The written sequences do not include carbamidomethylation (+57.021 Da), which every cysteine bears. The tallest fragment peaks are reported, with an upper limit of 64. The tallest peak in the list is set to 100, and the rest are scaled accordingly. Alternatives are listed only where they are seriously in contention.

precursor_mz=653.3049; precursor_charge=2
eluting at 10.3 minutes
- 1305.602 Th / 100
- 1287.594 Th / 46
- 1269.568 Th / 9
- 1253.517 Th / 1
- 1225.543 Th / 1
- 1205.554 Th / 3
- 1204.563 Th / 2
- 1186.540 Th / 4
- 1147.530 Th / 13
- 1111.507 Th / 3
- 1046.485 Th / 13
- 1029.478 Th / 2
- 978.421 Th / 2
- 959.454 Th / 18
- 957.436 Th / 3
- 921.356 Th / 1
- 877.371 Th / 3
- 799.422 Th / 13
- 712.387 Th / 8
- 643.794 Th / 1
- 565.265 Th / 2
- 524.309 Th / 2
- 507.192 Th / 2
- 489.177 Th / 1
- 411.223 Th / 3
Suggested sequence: TGTSCSSTLTYK
Match probability: 0.99
Precursor mass error: +2.6 ppm
Cleavages seen: 8 of 11
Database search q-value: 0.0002
Observed mass: 1304.595 Da
Specificity: one end was not made by the enzyme
Order not fixed by the main ion series: S7-T8, T10-K12
Interpreted peaks:
411.223 y3
489.177 b5-18
507.192 b5
524.309 y4
565.265 y10-18^2
712.387 y6
799.422 y7
877.371 b9-18
959.454 y8
978.421 b10-18
1046.485 y9
1147.530 y10
1186.540 y11-18
1204.563 y11
1305.602 prec

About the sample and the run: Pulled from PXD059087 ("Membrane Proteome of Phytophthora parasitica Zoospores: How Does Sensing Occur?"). The biological material was derived from Phytophthora nicotianae. Flagella and cell bodies separated, membrane proteins enriched (Mem-PER kit), SDS-PAGE gel bands trypsin-digested, C18 desalted; nanoElute C18 Aurora column, timsTOF Pro, positive DDA-PASEF, PEAKS label-free quantification. Sample details: material: zoospore cell body membrane fraction; time: zoospore stage; medium: V8 liquid medium, then 2% water agar for 7 days, zoospores released in water; extract: membrane-enriched (Mem-PER), SDS-PAGE gel band in-gel tryptic digest. Proteolytic enzyme: trypsin. Spectra from timsTOF Pro.